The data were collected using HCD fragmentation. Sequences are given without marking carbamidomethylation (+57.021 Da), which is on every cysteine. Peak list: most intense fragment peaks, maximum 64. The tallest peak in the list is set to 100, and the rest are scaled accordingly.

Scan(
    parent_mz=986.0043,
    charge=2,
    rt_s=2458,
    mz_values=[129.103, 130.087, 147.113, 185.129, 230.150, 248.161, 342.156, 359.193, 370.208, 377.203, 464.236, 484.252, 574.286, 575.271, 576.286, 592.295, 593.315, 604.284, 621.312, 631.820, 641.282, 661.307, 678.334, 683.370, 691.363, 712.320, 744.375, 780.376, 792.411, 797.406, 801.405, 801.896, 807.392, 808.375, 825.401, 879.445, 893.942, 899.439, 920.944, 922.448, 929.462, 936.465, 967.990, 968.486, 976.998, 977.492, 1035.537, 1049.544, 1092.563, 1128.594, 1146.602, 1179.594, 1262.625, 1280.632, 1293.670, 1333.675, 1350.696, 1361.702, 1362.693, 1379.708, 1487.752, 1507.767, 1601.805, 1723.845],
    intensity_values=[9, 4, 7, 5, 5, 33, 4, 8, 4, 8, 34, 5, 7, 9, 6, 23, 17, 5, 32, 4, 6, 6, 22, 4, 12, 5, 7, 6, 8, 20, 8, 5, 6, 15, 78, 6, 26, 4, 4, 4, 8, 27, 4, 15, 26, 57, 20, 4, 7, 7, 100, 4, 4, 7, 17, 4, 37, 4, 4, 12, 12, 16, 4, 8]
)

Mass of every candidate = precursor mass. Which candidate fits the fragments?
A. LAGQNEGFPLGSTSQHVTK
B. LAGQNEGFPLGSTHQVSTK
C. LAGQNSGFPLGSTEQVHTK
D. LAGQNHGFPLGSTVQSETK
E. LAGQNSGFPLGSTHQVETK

LAGQNHGFPLGSTVQSETK (D).

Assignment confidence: confident, 99%
Assigned peaks: 147.113: y1; 248.161: y2; 377.203: y3; 464.236: y4; 592.295: y5; 691.363: y6; 792.411: y7; 879.445: y8; 936.465: y9; 1049.544: y10; 1146.602: y11; 1293.670: y12; 1350.696: y13; 1487.752: y14; 744.375: y14(2+); 1601.805: y15; 801.405: y15(2+); 893.942: y17(2+); 929.462: y18(2+); 185.129: b2; 370.208: b4; 484.252: b5; 621.312: b6; 678.334: b7; 825.401: b8; 922.448: b9; 1035.537: b10; 1092.563: b11; 1179.594: b12; 1280.632: b13; 1379.708: b14; 1507.767: b15; 1723.845: b17; 129.103: y1-H2O; 130.087: y1-NH3; 230.150: y2-H2O; 359.193: y3-H2O; 574.286: y5-H2O; 575.271: y5-NH3; 1128.594: y11-H2O; 1333.675: y13-NH3; 920.944: y18-NH3(2+); 604.284: b6-NH3; 661.307: b7-NH3; 807.392: b8-H2O; 808.375: b8-NH3; 1262.625: b13-H2O; 631.820: b13-H2O(2+); 1361.702: b14-H2O; 1362.693: b14-NH3; 593.315: a6; 797.406: a8; 976.998: parent-H2O(2+); 977.492: parent-NH3(2+); 342.156: internal HGF